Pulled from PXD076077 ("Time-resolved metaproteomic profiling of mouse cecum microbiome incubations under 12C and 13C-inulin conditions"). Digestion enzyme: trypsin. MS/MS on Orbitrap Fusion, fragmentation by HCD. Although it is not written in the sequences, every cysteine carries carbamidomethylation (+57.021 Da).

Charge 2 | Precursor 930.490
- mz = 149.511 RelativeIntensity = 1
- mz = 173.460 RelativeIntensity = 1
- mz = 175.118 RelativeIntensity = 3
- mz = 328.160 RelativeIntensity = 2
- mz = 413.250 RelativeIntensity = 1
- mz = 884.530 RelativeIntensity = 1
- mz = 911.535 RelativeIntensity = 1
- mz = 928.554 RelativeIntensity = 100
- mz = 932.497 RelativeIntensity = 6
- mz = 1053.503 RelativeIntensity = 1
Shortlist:
#1 LALTLTGHGAHASAPETGR, possible
Precursor neutral mass: 1858.965 Da
Ions assigned: 175.118 y1; 1053.503 y11